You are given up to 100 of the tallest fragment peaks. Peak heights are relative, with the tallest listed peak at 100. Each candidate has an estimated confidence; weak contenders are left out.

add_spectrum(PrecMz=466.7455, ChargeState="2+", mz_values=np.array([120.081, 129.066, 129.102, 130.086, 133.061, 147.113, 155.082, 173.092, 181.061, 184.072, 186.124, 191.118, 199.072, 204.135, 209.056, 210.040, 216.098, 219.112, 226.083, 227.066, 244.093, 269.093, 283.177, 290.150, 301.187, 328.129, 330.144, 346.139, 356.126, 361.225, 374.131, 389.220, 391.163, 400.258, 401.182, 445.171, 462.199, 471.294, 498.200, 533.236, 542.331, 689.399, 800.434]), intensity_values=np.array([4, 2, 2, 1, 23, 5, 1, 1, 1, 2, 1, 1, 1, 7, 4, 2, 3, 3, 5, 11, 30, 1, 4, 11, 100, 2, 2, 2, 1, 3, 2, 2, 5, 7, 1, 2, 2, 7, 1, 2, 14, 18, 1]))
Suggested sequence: DQFAAVPGK
ID confidence: 99%
Mods: none
Molecular formula: C42H65N11O13
Calculated monoisotopic mass: 931.4763 Da
Bonds covered: 7 of 8
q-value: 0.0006
Precursor neutral mass: 931.476 Da
Ions assigned:
120.081 immonium F
129.102 y1-H2O
130.086 y1-NH3
147.113 y1
155.082 internal-PG
186.124 y2-H2O
191.118 internal-FA-CO
204.135 y2
216.098 a2
219.112 internal-FA
226.083 b2-H2O
227.066 b2-NH3
244.093 b2
283.177 y3-H2O
290.150 internal-FAA
301.187 y3
389.220 internal-FAAV
391.163 b3
400.258 y4
445.171 b4-NH3
462.199 b4
471.294 y5
533.236 b5
542.331 y6
689.399 y7
800.434 y8-NH3

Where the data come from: Species in the dataset: Spodoptera frugiperda and Trichoplusia ni. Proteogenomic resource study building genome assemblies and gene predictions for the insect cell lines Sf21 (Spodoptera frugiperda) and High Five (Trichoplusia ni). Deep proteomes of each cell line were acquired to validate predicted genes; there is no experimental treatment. Sample conditions: strain: High Five; material: cells; extract: tryptic peptides, high pH reversed-phase prefractionated; method: MaxQuant Andromeda peak list, HCD FTMS. Digestion was done with trypsin. The software merged each recognised isotope cluster into one peak at charge 1.